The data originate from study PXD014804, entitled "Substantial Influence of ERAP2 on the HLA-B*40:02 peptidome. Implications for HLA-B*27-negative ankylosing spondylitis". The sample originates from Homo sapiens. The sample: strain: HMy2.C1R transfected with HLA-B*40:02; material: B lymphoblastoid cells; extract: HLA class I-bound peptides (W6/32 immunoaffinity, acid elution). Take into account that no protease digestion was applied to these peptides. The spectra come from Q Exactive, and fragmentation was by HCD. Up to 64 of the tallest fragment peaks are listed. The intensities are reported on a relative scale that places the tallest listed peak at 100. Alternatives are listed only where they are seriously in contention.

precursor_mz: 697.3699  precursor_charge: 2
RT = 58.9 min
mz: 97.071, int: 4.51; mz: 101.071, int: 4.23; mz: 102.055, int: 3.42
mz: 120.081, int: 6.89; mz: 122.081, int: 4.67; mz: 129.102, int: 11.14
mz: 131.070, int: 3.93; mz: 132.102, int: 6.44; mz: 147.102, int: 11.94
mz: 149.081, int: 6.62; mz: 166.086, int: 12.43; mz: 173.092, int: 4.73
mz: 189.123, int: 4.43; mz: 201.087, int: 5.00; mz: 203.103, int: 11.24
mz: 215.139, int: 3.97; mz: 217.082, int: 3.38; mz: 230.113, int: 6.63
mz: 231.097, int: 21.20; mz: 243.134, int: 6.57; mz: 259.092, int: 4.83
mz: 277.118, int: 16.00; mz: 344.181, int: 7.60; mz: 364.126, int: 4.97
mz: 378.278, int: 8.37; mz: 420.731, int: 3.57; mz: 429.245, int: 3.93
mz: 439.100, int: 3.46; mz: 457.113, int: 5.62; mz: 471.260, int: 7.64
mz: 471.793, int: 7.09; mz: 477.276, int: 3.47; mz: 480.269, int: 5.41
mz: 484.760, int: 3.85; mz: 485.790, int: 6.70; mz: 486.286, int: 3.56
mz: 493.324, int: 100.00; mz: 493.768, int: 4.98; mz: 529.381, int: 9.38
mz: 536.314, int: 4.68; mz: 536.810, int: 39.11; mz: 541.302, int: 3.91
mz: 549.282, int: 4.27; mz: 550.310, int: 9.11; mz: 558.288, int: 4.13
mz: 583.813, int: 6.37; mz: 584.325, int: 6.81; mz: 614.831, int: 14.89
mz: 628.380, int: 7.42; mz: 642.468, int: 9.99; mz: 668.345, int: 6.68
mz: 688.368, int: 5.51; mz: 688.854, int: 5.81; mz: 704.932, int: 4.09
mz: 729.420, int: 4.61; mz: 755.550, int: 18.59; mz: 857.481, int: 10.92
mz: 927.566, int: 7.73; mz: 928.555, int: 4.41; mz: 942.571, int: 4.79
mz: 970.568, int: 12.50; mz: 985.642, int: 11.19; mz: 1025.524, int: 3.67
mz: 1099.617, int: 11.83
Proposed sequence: REKTITQIEEF
Est. probability: 99%
PTMs: none
Monoisotopic mass: 1392.7249 Da
Precursor mass error: +0.3 ppm
Bond coverage: 6 of 10
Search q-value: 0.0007
Source protein: Polycomb protein SUZ12 (SUZ12, Q15022)
Taxon: Homo sapiens
Observed mass: 1392.725 Da
Order not shown by the fragments: R1-I5
Fragment annotation: 101.07 is immonium Q, 102.06 is immonium E, 120.08 is immonium F, 166.09 is y1, 277.12 is y2-H2O, 420.73 is b7-NH3^2, 429.25 is b7^2, 477.28 is b8-NH3^2, 485.79 is b8^2, 541.30 is b9-H2O^2, 550.31 is b9^2, 614.83 is b10^2, 628.38 is b5, 688.37 is precursor-H2O^2, 688.85 is precursor-NH3^2, 729.42 is b6, 857.48 is b7, 942.57 is a8, 970.57 is b8, 1099.62 is b9